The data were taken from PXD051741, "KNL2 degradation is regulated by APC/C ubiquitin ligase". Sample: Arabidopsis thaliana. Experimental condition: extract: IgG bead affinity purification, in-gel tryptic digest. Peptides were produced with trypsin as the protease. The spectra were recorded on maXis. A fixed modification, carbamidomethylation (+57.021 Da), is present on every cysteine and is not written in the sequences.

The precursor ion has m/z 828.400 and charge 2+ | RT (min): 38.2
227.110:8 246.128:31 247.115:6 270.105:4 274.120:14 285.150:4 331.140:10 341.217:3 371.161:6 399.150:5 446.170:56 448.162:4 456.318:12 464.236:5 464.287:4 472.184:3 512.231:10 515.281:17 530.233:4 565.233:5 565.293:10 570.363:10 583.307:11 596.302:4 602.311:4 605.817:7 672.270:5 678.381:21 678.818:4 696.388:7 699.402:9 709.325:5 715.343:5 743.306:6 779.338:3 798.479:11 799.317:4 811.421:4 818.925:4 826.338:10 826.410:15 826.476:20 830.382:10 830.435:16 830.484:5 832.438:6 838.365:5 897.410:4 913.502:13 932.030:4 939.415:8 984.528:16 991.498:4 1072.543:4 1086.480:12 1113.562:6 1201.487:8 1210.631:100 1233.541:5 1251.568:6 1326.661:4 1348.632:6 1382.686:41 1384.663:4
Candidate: CIGDPEADVENPVLK
Confidence: 99%
Not ruled out: nothing close
Modified residues: only the fixed ones; Formula: C70H114N18O26S; Bond coverage: 10 of 14; Neutral mass: 1654.785 Da; Order not fixed by the main ion series: C1-I2, P12-K15
Annotated peaks: 456.318 y4; 570.363 y5; 699.402 y6; 798.479 y7; 913.502 y8; 984.528 y9; 1113.562 y10; 1210.631 y11; 605.817 y11++; 1382.686 y13; 274.120 b2; 331.140 b3; 446.170 b4; 672.270 b6; 743.306 b7; 246.128 a2; 399.150 internal-GDPE; 512.231 internal-PEADV